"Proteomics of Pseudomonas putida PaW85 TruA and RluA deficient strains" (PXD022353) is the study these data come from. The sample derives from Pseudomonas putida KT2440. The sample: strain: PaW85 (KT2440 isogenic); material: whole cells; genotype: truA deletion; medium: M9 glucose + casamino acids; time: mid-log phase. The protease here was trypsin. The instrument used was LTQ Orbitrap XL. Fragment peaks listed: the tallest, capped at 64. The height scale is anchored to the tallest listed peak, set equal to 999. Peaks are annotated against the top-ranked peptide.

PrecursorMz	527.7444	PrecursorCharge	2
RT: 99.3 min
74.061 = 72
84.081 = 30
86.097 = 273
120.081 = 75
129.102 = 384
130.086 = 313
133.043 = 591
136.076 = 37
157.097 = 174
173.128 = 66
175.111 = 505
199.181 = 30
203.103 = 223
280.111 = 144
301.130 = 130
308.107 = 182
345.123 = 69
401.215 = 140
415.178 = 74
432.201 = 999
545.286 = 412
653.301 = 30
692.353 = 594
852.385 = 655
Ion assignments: 432.201 [y3 +PC[+57.0215]R], 545.286 [y4 +L], 692.353 [y5 +F], 852.385 [y6 +C[+57.0215]], 203.103 [b2 +TT], 415.178 [y3-NH3], 345.123 [b3-H2O], 74.061 [a1], 280.111 [int. C[+57.0215]F-CO], 308.107 [int. C[+57.0215]F], 86.097 [L/I immonium], 120.081 [F immonium], 133.043 [C(cam) immonium]
Likeliest peptide: TTC[+57.0215]FLPC[+57.0215]R, 99%
Chemical formula: C44H71N13O13S2
Calculated monoisotopic mass: 1053.4736 Da
Precursor error: +0.6 ppm
Cleavages seen: 4 of 7
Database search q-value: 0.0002
Protein: Acylneuraminate cytidylyltransferase (PP_1790, Q88LY6)
Species: Pseudomonas putida
Observed mass: 1053.474 Da